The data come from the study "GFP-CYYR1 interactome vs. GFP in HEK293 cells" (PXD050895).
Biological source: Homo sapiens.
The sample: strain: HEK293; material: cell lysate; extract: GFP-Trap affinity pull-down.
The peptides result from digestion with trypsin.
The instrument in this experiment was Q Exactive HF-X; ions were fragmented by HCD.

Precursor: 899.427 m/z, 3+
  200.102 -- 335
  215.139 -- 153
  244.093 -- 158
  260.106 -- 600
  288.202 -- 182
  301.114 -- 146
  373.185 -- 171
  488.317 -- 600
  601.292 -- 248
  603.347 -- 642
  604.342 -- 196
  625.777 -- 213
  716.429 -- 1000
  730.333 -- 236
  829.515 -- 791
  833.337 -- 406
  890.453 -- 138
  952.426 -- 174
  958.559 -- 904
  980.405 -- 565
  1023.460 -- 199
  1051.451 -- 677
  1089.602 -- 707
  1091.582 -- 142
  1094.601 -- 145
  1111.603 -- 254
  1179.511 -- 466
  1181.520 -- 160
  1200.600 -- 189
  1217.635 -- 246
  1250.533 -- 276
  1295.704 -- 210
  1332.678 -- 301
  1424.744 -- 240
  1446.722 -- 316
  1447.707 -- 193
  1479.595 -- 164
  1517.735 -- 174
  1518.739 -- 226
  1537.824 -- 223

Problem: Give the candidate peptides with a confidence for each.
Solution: SRELDECFAQANDQMEILDSLIR
Reliability: confident, 99%

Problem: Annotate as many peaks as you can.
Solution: 288.202 is y2+, 488.317 is y4+, 603.347 is y5+, 716.429 is y6+, 829.515 is y7+, 958.559 is y8+, 1089.602 is y9+, 1217.635 is y10+, 1332.678 is y11+, 1446.722 is y12+, 1517.735 is y13+, 373.185 is b3+, 601.292 is b5+, 730.333 is b6+, 833.337 is b7+, 980.405 is b8+, 1051.451 is b9+, 1179.511 is b10+, 1250.533 is b11+, 625.777 is b11++, 1479.595 is b13+, 1023.460 is a9+, 200.102 is internal AQ, 244.093 is internal DQ, 260.106 is internal QM, 301.114 is internal AND, 1518.739 is y13+ M+1